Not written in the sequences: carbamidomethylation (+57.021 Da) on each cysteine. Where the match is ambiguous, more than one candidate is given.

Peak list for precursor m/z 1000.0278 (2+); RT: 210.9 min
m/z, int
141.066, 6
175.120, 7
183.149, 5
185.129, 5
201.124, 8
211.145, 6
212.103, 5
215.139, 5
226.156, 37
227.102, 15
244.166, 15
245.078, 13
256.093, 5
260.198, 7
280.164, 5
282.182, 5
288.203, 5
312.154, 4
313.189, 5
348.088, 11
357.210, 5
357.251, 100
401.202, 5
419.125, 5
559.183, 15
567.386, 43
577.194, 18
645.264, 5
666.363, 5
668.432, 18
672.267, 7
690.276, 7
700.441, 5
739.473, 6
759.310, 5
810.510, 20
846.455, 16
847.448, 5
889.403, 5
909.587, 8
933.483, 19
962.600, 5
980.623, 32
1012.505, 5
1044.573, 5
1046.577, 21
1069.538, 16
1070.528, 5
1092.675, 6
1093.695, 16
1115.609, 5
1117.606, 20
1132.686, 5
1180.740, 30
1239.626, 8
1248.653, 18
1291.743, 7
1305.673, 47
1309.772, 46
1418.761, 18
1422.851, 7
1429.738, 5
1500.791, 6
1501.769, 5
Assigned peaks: y2+ 260.20, y3+ 357.25, y5+ 567.39, y6+ 668.43, y7+ 739.47, y8+ 810.51, y9+ 909.59, y10+ 980.62, y11+ 1093.70, y12+ 1180.74, y13+ 1309.77, y14+ 1422.85, b5+ 577.19, b6+ 690.28, y10-H2O+ 962.60, b5-H2O+ 559.18, b6-H2O+ 672.27, int PI-CO 183.15, int AI 185.13, int SI 201.12, int PI 211.15, int PK 226.16, int DE 245.08, int AVAA 313.19, int AIES 401.20
Best candidate: TDECAIESIAVAATPIPKL (0.99)
Mods: only the fixed ones
Elemental formula: C87H147N21O30S
Mass error: +3.4 ppm
Bonds covered: 12 of 18
Taxon: Homo sapiens
Observed mass: 1998.041 Da
Residues the ladder does not order: T1-A5, P15-I16, K18-L19

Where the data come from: The biological source of the sample is Homo sapiens. Experimental condition: material: colon mucosa biopsy; clinical group: rheumatoid arthritis, gastrointestinal healthy; method: label-free LC-MS/MS, Q Exactive Plus, positive DDA. Fragmentation by HCD.